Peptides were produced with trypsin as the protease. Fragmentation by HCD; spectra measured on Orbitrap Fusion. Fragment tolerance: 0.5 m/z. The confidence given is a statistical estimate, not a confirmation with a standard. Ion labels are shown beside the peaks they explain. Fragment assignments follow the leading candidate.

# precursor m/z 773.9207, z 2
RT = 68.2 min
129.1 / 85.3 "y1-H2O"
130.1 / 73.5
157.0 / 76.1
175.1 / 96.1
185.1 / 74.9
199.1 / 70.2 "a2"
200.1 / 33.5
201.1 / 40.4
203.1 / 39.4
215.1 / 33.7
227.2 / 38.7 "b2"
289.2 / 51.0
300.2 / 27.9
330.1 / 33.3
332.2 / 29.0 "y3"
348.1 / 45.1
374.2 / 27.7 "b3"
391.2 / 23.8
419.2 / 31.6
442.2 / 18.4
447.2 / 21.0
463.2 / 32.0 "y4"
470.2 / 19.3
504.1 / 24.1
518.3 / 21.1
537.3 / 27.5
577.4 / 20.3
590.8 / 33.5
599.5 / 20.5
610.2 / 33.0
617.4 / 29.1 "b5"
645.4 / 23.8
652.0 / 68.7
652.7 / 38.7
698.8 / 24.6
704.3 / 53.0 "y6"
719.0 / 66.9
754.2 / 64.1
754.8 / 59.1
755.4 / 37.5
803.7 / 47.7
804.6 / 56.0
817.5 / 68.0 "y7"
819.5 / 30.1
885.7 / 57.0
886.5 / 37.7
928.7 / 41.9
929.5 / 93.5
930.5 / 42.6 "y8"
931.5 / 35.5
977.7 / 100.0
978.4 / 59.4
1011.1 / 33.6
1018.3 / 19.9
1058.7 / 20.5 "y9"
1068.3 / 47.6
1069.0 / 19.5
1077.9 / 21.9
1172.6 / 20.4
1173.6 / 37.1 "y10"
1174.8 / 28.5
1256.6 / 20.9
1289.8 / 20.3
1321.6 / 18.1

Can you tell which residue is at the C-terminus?
K, lysine.

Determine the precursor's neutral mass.
The calculation (m/z − 1.00728) × 2 returns 1545.827 Da.

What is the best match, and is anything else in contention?
LIM(ox)DQIILQMGQK
Estimated probability: 0.99

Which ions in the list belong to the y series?
y3, y4, y6, y7, y8, y9 and y10.

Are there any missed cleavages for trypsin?
None.